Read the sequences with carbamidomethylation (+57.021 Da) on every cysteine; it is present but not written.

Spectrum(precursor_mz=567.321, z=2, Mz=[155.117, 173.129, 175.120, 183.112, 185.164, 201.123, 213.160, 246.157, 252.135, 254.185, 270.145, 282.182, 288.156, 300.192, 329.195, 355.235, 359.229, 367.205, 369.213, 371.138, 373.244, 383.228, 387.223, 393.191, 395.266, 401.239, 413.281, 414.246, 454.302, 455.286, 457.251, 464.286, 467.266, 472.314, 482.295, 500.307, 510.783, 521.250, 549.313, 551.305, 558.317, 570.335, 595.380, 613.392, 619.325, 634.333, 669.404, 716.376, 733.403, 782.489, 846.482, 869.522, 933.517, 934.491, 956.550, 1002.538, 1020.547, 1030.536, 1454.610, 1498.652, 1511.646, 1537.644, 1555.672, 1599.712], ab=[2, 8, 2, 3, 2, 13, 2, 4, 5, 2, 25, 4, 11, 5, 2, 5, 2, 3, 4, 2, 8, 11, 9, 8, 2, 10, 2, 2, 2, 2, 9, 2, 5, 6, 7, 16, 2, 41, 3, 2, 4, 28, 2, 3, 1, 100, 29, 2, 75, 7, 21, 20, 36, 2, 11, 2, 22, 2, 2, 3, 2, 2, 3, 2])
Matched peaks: a2 at 173.129, y1 at 175.120, b2-H2O at 183.112, int LV-CO at 185.164, b2 at 201.123, int LV at 213.160, y2 at 246.157, b3-H2O at 270.145, int SLV-H2O at 282.182, b3 at 288.156, int SLV at 300.192, y3-CH4SO at 329.195, y6^2+ at 367.205, a4 at 373.244, b4-H2O at 383.228, int SSLV at 387.223, y3 at 393.191, b4 at 401.239, int LVIQ at 454.302, y4-CH4SO at 457.251, y8^2+ at 467.266, a5 at 472.314, b5-H2O at 482.295, b5 at 500.307, y9^2+ at 510.783, y4 at 521.250, precursor-H2O^2+ at 558.317, y5-CH4SO at 570.335, b6-H2O at 595.380, b6 at 613.392, y5 at 634.333, y6-CH4SO at 669.404, y6-NH3 at 716.376, y6 at 733.403, y7-CH4SO at 782.489, y7 at 846.482, y8-CH4SO at 869.522, y8 at 933.517, y9-CH4SO at 956.550, y9-H2O at 1002.538, y9 at 1020.547
Putative peptide: LSSLVIQM[+15.9949]AR - 0.99
PTMs: oxidation on M8; Monoisotopic mass: 1132.6274 Da; Matched intensity: 91%; Neutral mass: 1132.627 Da

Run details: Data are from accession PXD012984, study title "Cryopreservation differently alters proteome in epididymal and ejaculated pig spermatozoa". Source organism: Sus scrofa domesticus. The sample: material: spermatozoa. Proteolysis was carried out with trypsin. Spectra from TripleTOF 5600.